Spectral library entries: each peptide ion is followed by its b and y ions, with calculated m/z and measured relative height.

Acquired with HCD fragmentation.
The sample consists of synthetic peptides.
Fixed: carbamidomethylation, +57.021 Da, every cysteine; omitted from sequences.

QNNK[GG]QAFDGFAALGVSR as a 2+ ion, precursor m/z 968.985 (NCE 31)
175.119 13 y1
243.109 10 b2
262.151 30 y2
357.152 12 b3
361.219 9 y3
418.241 59 y4
531.325 34 y5
599.290 15 b4
602.362 36 y6
673.399 32 y7
727.348 4 b5
790.913 8 y14++
798.385 4 b6
820.468 14 y8
847.934 5 y15++
877.489 100 y9
992.516 65 y10
1139.584 78 y11
1210.621 100 y12
1338.680 45 y13
1580.818 5 y14

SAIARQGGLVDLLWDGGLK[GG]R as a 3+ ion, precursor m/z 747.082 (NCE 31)
159.076 4 b2
175.119 7 y1
272.160 4 b3
294.185 2 y4++
343.198 2 b4
371.204 2 b8++
417.257 5 y2
427.746 9 b9++
473.249 13 y7++
477.280 8 b10++
499.299 5 b5
529.791 6 y8++
530.341 2 y3
534.793 63 b11++
586.333 2 y9++
587.362 8 y4
591.336 15 b12++
627.357 5 b6
643.846 1 y10++
644.384 61 y5
647.878 3 b13++
684.379 3 b7
740.917 7 b14++
741.400 19 b8
759.411 76 y6
798.431 5 b15++
826.941 1 b16++
854.484 20 b9
945.490 100 y7
953.553 10 b10
984.542 3 y17++
1041.084 1 y18++
1058.574 22 y8
1068.580 48 b11
1171.658 4 y9
1181.664 26 b12
1286.685 6 y10
1294.748 23 b13

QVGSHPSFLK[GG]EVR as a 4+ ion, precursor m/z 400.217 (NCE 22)
175.119 14 y1
228.134 5 b2
274.187 34 y2
285.156 1 b3
323.188 17 y4++
363.873 15 y8+++
372.188 1 b4
379.730 12 y5++
403.230 70 y3
409.560 3 y9+++
420.704 2 b8++
438.570 79 y10+++
453.264 4 y6++
457.577 100 y11+++
477.246 12 b9++
490.600 9 y12+++
545.306 21 y8++
613.836 3 y9++
645.368 22 y4
657.352 5 y10++
685.862 7 y11++
758.452 4 y5
953.484 5 b9

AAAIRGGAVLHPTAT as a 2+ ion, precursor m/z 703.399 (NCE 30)
120.066 1 y1
143.081 2 b2
191.103 3 y2
214.119 2 b3
292.150 4 y3
384.230 1 b9++
389.203 80 y4
440.772 2 b10++
483.304 3 b5
509.301 45 b11++
526.262 7 y5
557.828 6 b12++
608.352 23 b13++
639.346 2 y6
643.870 23 b14++
668.384 3 b8
767.452 11 b9
880.536 47 b10
923.495 2 y10
1017.595 100 b11

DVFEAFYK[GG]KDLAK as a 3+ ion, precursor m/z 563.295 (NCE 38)
147.113 100 y1
215.103 85 b2
218.150 65 y2
331.234 49 y3
362.171 9 b3
408.751 8 y6++
446.261 51 y4
490.282 53 y7++
563.816 61 y8++
574.356 85 y5
599.335 87 y9++
663.856 31 y10++
737.390 50 y11++
816.494 92 y6
979.557 94 y7
1126.625 48 y8
1197.663 44 y9

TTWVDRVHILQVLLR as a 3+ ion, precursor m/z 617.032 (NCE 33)
175.119 6 y1
203.103 14 b2
288.203 6 y2
389.182 2 b3
401.287 5 y3
498.257 17 b8++
500.355 10 y4
554.799 5 b9++
623.909 12 y10++
628.414 27 y5
675.370 5 b11++
681.422 17 y11++
730.957 46 y12++
741.498 31 y6
759.378 3 b6
823.996 100 y13++
854.582 12 y7
858.447 9 b7
874.520 8 y14++
991.641 3 y8
995.506 10 b8